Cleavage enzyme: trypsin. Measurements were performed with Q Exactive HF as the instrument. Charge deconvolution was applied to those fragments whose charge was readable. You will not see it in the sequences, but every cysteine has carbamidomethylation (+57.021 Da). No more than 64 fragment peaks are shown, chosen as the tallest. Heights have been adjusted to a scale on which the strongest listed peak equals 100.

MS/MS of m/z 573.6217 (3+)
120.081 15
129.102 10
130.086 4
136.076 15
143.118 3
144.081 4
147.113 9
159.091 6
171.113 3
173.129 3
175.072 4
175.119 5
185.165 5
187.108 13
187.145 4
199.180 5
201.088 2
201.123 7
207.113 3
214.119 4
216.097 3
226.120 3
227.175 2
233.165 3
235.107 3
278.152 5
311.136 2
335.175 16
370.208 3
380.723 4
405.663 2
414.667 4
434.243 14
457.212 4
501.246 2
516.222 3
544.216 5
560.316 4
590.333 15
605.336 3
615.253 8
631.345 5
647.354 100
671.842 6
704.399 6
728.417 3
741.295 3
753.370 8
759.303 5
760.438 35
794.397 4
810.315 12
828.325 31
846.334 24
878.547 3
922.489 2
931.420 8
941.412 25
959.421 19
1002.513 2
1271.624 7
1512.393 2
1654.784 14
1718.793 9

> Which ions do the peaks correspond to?
y1 (147.113), y2 (278.152), y3 (335.175), y4 (434.243), y6 (590.333), y7 (647.354), y8 (760.438), y8^2 (380.723), b5 (544.216), b6 (615.253), b8 (759.303), b9 (846.334), b10 (959.421), y1-H2O (129.102), y1-NH3 (130.086), b8-H2O (741.295), b9-H2O (828.325), b9-H2O^2 (414.667), b10-H2O (941.412), a2 (175.072), a5 (516.222), int. LG-CO (143.118), int. LG (171.113), int. SI-CO (173.129), int. IL-CO (199.180), int. SI (201.123), int. SF-CO (207.113), int. GGV (214.119), int. AGS (216.097), int. IL (227.175), int. SF (235.107), Imm-F (120.081)

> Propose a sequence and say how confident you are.
DSFGHAGSSILGGVVGMK
P(correct): 0.99

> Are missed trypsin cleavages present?
None.

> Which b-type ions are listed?
b5, b6, b8, b9 and b10.